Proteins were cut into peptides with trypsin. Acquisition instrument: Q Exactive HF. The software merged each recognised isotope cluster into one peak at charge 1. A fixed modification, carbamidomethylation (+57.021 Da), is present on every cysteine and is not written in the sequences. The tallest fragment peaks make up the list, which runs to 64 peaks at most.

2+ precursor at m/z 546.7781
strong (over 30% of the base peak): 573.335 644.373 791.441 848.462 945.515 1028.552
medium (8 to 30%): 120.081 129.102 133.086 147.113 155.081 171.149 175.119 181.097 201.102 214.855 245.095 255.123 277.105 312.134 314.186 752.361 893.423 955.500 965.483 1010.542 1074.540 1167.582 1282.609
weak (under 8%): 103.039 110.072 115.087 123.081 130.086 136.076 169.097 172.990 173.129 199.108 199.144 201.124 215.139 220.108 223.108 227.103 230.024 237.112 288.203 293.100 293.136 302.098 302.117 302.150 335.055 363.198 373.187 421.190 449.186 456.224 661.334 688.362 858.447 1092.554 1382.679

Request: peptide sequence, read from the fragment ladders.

A precursor at m/z 546.7781 with charge 2+ means a neutral mass of 1091.542 Da.

y ions in order from the C-terminus, measured from water plus a proton (19.018):
y1 175.119: +156.101 = R
y3 363.198: +188.079 = a gap consistent with G + M, or S + T
y5 573.335: +210.137 = a gap consistent with L/I + P
y6 644.373: +71.038 = A
y7 791.441: +147.068 = F
y8 848.462: +57.021 = G
y9 945.515: +97.053 = P
Last y ion to whole peptide (MH+): 147.03 = M(+15.99)

Start at 1.007 (a proton) and follow the b series from the N-terminus:
b2 245.095: +244.088 = a gap consistent with D + E, or M(+15.99) + P
b3 302.117: +57.022 = G
b4 449.186: +147.069 = F

Reading, N- to C-terminus: M(ox)PGFA[210.137][188.079]R (unresolved stretches are given as masses).

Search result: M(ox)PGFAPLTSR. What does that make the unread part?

210.137 Da is PL, whose residues add up to 210.137.
188.079 Da is TS, whose residues add up to 188.080.
Calculated mass 1091.543 Da; observed 1091.542 Da.

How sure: 98%
Fragment assignments:
120.081 → F immonium
155.081 → int PG
169.097 → int AP
175.119 → y1
181.097 → b2-CH4SO
215.139 → int LT
245.095 → b2
302.117 → b3
302.150 → int PGF
363.198 → y3
373.187 → int PGFA
421.190 → a4
449.186 → b4
456.224 → b5-CH4SO
573.335 → y5
644.373 → y6
791.441 → y7
848.462 → y8
945.515 → y9
1092.554 → precursor